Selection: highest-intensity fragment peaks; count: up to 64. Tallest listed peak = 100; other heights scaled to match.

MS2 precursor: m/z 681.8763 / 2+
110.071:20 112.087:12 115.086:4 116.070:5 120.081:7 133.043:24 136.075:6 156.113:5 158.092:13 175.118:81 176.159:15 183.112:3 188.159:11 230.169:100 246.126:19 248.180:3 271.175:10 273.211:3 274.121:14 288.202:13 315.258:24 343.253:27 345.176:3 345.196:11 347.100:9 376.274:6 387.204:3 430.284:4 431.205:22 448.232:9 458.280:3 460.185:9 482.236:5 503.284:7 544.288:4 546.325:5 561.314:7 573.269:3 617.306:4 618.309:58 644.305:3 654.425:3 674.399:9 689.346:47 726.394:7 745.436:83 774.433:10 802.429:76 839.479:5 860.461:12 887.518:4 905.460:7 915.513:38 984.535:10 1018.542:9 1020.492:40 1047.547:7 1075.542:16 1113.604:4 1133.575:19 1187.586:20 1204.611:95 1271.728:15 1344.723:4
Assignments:
175.118: y1
288.202: y2
448.232: y3
561.314: y4
674.399: y5
745.436: y6
860.461: y7
1020.492: y8
343.253: b1
503.284: b2
618.309: b3
689.346: b4
802.429: b5
915.513: b6
1075.542: b7
158.092: y1-NH3
271.175: y2-NH3
431.205: y3-NH3
544.288: y4-NH3
315.258: a1
774.433: a5
887.518: a6
1047.547: a7
246.126: int IC(cam)-CO
274.121: int IC(cam)
347.100: int C(cam)DA
387.204: int LIC(cam)
460.185: int C(cam)DAL
112.087: Imm-R-NH3
133.043: Imm-C(cam)
230.169: whole tag
Shortlist:
- (tmt)-LC(cam)DALIC(cam)IR (0.99)
Mods: a TMT 6/10/11-plex tag on the N-terminus, carbamidomethylation on C2 and carbamidomethylation on C7 | Chemical formula: C55[13C]4H104N15[15N]O16S2 | Theoretical neutral mass: 1361.7362 Da | Error: +1.3 ppm | Share of listed intensity explained: 71% | Bond coverage: 8 of 8 | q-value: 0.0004 | Neutral mass: 1361.738 Da | Stretches of unproven order: none

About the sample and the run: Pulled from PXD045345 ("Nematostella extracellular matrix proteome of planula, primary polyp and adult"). The biological material was derived from Nematostella vectensis. The sample: material: decellularized mesoglea (extracellular matrix). The enzyme used for digestion was trypsin. Mass spectrometer used: Q Exactive.